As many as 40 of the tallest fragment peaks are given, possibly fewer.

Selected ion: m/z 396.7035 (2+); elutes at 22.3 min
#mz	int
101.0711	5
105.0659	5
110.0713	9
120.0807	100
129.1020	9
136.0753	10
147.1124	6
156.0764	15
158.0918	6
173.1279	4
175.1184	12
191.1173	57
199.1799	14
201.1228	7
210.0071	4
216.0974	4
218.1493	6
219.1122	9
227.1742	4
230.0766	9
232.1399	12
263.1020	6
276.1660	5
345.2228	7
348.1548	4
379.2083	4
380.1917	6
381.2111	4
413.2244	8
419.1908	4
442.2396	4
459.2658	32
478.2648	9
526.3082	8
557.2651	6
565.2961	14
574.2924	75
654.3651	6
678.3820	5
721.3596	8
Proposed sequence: AFDNIGR (0.99)
Calculated mass: 791.3926 Da; Error: -0.2 ppm; Bond coverage: 6 of 6; Protein match: Endothelin-converting enzyme 1-like (LOC116308221, A0A6P8J499); Protein positions: 239-245; Precursor neutral mass: 791.392 Da; Cleavage: one end was not made by the enzyme
Fragment assignments: imm. F 120.08, y1-NH3+ 158.09, y1+ 175.12, a2+ 191.12, b2+ 219.11, int(DN) 230.08, y2+ 232.14, int(FD) 263.10, y3+ 345.22, y4-NH3+ 442.24, y4+ 459.27, y5-NH3+ 557.27, y5+ 574.29, y6+ 721.36

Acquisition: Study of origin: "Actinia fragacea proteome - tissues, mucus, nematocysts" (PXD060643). Species sampled: Actinia fragacea. Experimental condition: extract: SDT buffer protein extract, trypsin digest. Proteolytic enzyme: trypsin. The mass spectrometer used was Q Exactive HF, with HCD as the fragmentation method.